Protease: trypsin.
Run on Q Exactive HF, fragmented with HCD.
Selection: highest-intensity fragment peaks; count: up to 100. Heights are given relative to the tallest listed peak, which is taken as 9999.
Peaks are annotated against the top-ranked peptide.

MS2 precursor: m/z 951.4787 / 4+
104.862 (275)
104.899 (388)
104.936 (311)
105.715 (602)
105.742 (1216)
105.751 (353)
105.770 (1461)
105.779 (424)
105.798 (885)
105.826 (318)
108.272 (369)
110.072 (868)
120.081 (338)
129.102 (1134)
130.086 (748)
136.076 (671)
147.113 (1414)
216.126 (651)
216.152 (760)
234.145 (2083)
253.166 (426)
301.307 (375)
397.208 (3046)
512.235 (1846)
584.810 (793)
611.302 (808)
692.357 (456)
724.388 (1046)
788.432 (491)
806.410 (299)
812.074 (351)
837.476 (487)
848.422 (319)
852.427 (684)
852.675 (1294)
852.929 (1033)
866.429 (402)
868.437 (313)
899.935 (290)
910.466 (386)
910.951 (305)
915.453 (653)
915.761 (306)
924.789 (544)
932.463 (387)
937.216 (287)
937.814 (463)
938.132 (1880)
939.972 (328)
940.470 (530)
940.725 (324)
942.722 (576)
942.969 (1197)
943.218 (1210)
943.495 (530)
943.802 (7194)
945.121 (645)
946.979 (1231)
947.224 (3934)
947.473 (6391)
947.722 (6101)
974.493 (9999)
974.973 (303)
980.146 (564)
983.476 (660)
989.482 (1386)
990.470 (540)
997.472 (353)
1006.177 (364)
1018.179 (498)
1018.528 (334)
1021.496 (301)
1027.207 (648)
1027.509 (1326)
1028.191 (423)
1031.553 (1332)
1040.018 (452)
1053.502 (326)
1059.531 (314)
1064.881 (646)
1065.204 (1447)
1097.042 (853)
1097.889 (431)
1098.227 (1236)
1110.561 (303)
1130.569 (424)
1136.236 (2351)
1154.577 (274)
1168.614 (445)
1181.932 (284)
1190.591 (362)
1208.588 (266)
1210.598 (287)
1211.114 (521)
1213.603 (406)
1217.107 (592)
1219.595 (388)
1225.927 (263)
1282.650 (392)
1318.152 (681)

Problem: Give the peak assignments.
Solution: {"y1": 147.11, "y2": 234.15, "y3": 397.21, "y4": 512.24, "y5": 611.30, "y6": 724.39, "y7": 837.48, "y9": 1031.55, "y10": 1168.61, "y10^2": 584.81, "y11": 1282.65, "y12^2": 692.36, "y22^3": 868.44, "b6": 788.43, "b8": 974.49, "b14^2": 866.43, "b15^2": 939.97, "b16^2": 983.48, "b17^2": 1040.02, "b18^2": 1097.04, "b20^2": 1210.60, "b22^2": 1318.15, "b23^3": 924.79, "b24^3": 943.80, "b25^3": 989.48, "b27^3": 1064.88, "b28^3": 1097.89, "b29^3": 1136.24, "b30^3": 1190.59, "b31^3": 1219.60, "y1-18": 129.10, "y1-17": 130.09, "y16-18^2": 910.47, "b2-17": 253.17, "b16-17^2": 974.97, "precursor-18^4": 946.98, "precursor-17^4": 947.22, "H immonium": 110.07, "F immonium": 120.08, "Y immonium": 136.08, "b15^2 13C": 940.47, "precursor-17^4 13C": 947.47, "precursor-17^4 13C2": 947.72, "b28^3 13C": 1098.23}

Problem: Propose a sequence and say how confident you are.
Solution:
#1 LRELFEADPERFNNFSLNLNTNHGHILVDYSK, probability 99%

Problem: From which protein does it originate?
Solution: Glucose-6-phosphate isomerase (Gpi, P06745), residues 26 to 57 (other genes whose proteins hold it: 1).